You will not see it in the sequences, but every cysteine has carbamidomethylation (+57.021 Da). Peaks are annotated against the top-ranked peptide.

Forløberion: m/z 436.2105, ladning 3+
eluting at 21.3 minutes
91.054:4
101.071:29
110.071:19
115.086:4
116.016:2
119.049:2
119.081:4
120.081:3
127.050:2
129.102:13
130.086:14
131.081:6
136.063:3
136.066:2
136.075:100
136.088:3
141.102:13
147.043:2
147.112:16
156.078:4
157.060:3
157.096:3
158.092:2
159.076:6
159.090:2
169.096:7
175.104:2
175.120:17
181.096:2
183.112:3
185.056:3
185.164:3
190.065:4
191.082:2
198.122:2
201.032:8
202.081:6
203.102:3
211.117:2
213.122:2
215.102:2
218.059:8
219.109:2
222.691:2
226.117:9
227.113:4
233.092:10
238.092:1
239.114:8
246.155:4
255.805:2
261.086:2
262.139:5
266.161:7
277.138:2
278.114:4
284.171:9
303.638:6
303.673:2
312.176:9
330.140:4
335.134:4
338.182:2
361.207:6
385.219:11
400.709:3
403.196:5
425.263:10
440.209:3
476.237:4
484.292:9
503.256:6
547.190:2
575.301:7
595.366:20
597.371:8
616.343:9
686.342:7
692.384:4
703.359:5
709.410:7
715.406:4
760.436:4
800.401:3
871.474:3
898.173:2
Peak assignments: 147.112 (y1 +K), 284.171 (y2 +H), 385.219 (y3 +T), 484.292 (y4 +V), 597.371 (y5 +L), 760.436 (y6 +Y), 218.059 (b2 +GC), 547.190 (b5 +SNQ), 129.102 (y1-H2O), 130.086 (y1-NH3), 266.161 (y2-H2O), 190.065 (a2), 330.140 (int(SNQ)), 338.182 (int(VTH)), 101.071 (Q immonium), 110.071 (H immonium), 136.075 (Y immonium)
Best hit: GCSNQYLVTHK
P(correct): 99%
Monoisotopic mass: 1305.6136 Da | Mass error: -3.0 ppm | Explained intensity: 45% | Bond coverage: 7 of 10 | Measured neutral mass: 1305.610 Da
Probably co-isolated: YNGLIHR, charge 2, m/z 436.74; its peaks: 175.120 (y1), 278.114 (b2), 312.176 (y2), 335.134 (b3), 425.263 (y3), 595.366 (y5), 709.410 (y6)

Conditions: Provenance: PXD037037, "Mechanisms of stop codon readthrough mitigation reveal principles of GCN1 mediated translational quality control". The study covers Caenorhabditis elegans and Homo sapiens. Protein digestion was performed with trypsin. The mass spectrometer used was Q Exactive HF, with HCD as the fragmentation method.